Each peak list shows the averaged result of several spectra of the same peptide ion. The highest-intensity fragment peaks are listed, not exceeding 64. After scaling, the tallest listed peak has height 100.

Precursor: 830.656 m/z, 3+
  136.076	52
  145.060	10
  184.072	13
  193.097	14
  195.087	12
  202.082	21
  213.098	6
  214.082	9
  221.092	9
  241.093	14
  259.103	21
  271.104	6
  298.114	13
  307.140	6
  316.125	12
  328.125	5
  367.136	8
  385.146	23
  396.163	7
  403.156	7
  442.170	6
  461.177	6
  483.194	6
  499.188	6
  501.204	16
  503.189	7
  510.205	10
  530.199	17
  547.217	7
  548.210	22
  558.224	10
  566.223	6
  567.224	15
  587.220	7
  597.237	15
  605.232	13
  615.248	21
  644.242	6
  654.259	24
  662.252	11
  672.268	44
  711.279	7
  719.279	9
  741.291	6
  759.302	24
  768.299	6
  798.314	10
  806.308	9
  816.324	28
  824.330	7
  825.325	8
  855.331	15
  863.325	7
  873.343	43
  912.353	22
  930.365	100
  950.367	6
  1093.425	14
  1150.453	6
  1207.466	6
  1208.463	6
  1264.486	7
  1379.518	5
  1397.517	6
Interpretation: GGSGGSYGGGSGSGGGSGGGYGGGSGGGHSGGSG
Reliability: 99%
Mods: none
Chemical formula: C94H136N36O45
Matched intensity: 83%
Source protein: Keratin, type I cytoskeletal 9 (KRT9, P35527)
Protein positions: 514-547
Stretches of unproven order: G1-S3, G8-S17, H29-G34
What each peak is:
  136.076	52 [Imm-Y]
  145.060	10 [y2-H2O+]
  184.072	13 [b3-H2O+]
  193.097	14 [internal YG-CO]
  195.087	12 [internal GH]
  202.082	21 [b3+]
  213.098	6 [?]
  214.082	9 [?]
  221.092	9 [internal YG]
  241.093	14 [b4-H2O+]
  259.103	21 [b4+]
  271.104	6 [?]
  298.114	13 [b5-H2O+]
  307.140	6 [?]
  316.125	12 [b5+]
  328.125	5 [?]
  367.136	8 [?]
  385.146	23 [b6-H2O+]
  396.163	7 [?]
  403.156	7 [b6+]
  442.170	6 [?]
  461.177	6 [?]
  483.194	6 [y6-H2O+]
  499.188	6 [?]
  501.204	16 [y6+]
  503.189	7 [?]
  510.205	10 [?]
  530.199	17 [?]
  547.217	7 [y14++]
  548.210	22 [b7-H2O+]
  558.224	10 [y7+]
  566.223	6 [b7+]
  567.224	15 [?]
  587.220	7 [?]
  597.237	15 [y8-H2O+]
  605.232	13 [b8-H2O+]
  615.248	21 [y8+]
  644.242	6 [?]
  654.259	24 [y9-H2O+]
  662.252	11 [b9-H2O+]
  672.268	44 [y9+]
  711.279	7 [?]
  719.279	9 [b10-H2O+]
  741.291	6 [y10-H2O+]
  759.302	24 [y10+]
  768.299	6 [?]
  798.314	10 [y11-H2O+]
  806.308	9 [b11-H2O+]
  816.324	28 [y11+]
  824.330	7 [?]
  825.325	8 [?]
  855.331	15 [y12-H2O+]
  863.325	7 [b12-H2O+]
  873.343	43 [y12+]
  912.353	22 [y13-H2O+]
  930.365	100 [y13+]
  950.367	6 [b13-H2O+]
  1093.425	14 [y14+]
  1150.453	6 [y15+]
  1207.466	6 [y16+]
  1208.463	6 [b17-H2O+]
  1264.486	7 [y17+]
  1379.518	5 [b20-H2O+]
  1397.517	6 [b20+]

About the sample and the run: The sample derives from Homo sapiens. Fragmentation method: HCD.